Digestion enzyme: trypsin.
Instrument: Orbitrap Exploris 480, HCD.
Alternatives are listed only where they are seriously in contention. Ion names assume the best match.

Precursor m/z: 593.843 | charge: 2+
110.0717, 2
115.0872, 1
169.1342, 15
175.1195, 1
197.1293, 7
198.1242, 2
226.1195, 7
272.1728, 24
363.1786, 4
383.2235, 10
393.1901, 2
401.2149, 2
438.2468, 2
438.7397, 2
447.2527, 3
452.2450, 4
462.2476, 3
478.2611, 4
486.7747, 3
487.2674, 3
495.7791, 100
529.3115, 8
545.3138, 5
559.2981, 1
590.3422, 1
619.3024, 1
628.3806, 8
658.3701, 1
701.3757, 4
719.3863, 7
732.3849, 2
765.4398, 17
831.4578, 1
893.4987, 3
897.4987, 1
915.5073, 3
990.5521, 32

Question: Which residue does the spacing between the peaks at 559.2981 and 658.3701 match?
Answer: The difference is 99.0720, which corresponds to valine (V), residue mass 99.0684.

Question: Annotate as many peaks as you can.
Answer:
  175.1195 y1
  272.1728 y2
  401.2149 y3
  529.3115 y4
  628.3806 y5
  765.4398 y6
  383.2235 y6²⁺
  893.4987 y7
  447.2527 y7²⁺
  990.5521 y8
  495.7791 y8²⁺
  545.3138 y9²⁺
  197.1293 b2
  559.2981 b5
  658.3701 b6
  915.5073 b8
  438.2468 y7-H2O²⁺
  438.7397 y7-NH3²⁺
  486.7747 y8-H2O²⁺
  487.2674 y8-NH3²⁺
  897.4987 b8-H2O
  169.1342 a2
  198.1242 internal PQ-CO
  226.1195 internal PQ
  363.1786 internal PQH
  462.2476 internal VPQH
  590.3422 internal PQHVK
  719.3863 internal PQHVKE
  110.0717 imm. H

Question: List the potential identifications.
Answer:
1) PVPQHVKEPR (0.99)

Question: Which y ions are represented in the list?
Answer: y1, y2, y3, y4, y5, y6, y7, y8 and y9.